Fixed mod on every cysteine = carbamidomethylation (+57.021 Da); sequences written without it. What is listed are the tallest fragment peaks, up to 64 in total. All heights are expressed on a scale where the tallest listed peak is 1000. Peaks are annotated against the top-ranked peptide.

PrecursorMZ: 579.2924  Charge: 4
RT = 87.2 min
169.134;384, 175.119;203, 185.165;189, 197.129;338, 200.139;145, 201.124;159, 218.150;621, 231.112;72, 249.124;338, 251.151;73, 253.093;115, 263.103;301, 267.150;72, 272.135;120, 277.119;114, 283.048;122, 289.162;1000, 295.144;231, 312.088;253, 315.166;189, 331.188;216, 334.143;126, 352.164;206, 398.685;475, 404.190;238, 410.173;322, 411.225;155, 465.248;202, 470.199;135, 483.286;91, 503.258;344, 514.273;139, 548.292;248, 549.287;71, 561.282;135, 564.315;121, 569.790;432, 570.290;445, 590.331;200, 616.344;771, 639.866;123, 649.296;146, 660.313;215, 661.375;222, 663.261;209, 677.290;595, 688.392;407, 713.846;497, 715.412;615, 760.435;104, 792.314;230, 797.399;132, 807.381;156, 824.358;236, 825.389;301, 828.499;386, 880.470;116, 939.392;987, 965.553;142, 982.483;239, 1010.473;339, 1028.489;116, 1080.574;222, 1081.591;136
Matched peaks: y1 +R 175.119, y2 +N 289.162, y3 +D 404.190, y4 +V 503.258, y5 +L 616.344, y6 +V 715.412, y7 +L 828.499, y8 +H 965.553, y8(2+) 483.286, y9 +D 1080.574, y10(2+) +V 590.331, y11(2+) +V 639.866, y12(2+) +P 688.392, b2 +FE 277.119, b5 +RDE 677.290, b6 +F 824.358, b7 +D 939.392, b7(2+) 470.199, y2-NH3 272.135, a2 249.124, a5 649.296, internal-PV-CO 169.134, internal-PV 197.129, internal-HL 251.151, internal-DH 253.093, internal-FD 263.103, internal-VDH 352.164, internal-DPVV 411.225, internal-VDHL 465.248
Interpretation: FERDEFDPVVDHLVLVDNR
Estimated confidence: 99%
Calculated monoisotopic mass: 2313.1390 Da
Precursor error: +0.7 ppm
Explained intensity: 54%
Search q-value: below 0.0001
Protein match: L-ornithine N(alpha)-acyltransferase (Pden_4506, A1BAM6)
Location: 47-65
Species: Paracoccus denitrificans

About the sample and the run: Organism of origin: Paracoccus denitrificans PD1222. Conditions of this sample: strain: PD1222; material: cells; time: mid-exponential phase; extract: SDS lysate, tryptic peptides (SP3). Cleavage enzyme: trypsin. Tandem mass spectra were obtained on Q Exactive.